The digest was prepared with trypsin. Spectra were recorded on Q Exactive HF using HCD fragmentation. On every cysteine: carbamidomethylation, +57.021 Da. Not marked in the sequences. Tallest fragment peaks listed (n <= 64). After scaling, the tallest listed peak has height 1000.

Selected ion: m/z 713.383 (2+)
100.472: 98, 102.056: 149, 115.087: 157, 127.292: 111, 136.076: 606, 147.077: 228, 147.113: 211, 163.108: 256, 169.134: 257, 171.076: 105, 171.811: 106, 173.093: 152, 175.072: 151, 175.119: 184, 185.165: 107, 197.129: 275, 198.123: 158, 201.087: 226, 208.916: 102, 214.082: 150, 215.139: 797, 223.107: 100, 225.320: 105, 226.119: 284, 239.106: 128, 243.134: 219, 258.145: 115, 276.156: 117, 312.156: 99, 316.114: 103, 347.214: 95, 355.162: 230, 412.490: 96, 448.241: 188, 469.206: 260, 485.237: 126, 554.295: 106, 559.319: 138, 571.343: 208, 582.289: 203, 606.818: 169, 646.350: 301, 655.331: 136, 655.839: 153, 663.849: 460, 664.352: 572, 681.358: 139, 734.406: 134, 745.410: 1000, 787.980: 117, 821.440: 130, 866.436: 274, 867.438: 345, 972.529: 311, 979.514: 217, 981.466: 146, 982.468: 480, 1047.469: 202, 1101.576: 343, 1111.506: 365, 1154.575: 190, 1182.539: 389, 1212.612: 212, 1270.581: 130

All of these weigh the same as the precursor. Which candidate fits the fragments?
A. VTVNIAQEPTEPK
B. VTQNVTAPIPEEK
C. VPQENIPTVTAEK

C. Count the b and y ions that match: 2 for A, 3 for B and 9 for C.

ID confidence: 99%
Marked peaks: [(102.06, "imm(E)"), (147.11, "y1"), (169.13, "a2"), (197.13, "b2"), (258.15, "y2-H2O"), (276.16, "y2"), (355.16, "int PQE"), (448.24, "y4"), (469.21, "int PQEN"), (485.24, "int QENI"), (582.29, "int PQENI"), (655.33, "y12-NH3(2+)"), (663.85, "y12(2+)"), (664.35, "y12(2+) 13C"), (681.36, "b6"), (745.41, "y7"), (972.53, "y9"), (1101.58, "y10"), (1212.61, "y11-NH3")]
Probable co-eluting peptide: ELAEDGYSGVEVR (2+), giving y1 175.12, b2 243.13, y5 559.32, y6 646.35, y8 866.44, y9 981.47